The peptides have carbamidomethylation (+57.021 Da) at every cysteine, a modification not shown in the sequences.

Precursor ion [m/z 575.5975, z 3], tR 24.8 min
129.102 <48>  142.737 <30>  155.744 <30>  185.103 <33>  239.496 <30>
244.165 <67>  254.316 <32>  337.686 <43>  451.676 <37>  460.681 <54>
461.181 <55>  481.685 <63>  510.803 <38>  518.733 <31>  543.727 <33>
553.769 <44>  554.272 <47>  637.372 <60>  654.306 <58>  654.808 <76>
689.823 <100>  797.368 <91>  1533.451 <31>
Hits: {"MSQASNPYGDGQASRR": "good, 90%"}
Calculated mass: 1723.7696 Da; Mass error: +0.6 ppm; Share of listed intensity explained: 41%; Observed mass: 1723.771 Da; Order taken from the database: S2-Q3, S5-N6, P7-D10, G11-R16
Ions assigned: 337.686 [y6(2+)], 553.769 [y10(2+)], 554.272 [y10(2+)+i], 654.306 [y12(2+)], 654.808 [y12(2+)+i], 689.823 [y13(2+)], 797.368 [y15(2+)]

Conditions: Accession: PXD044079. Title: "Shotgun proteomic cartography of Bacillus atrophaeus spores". Sample origin: Bacillus atrophaeus ATCC 9372. Recorded for this sample: strain: ATCC 9372; material: spores; extract: SDS-PAGE single band, trypsin digest. Proteins were cut into peptides with trypsin. Instrument: Q Exactive HF.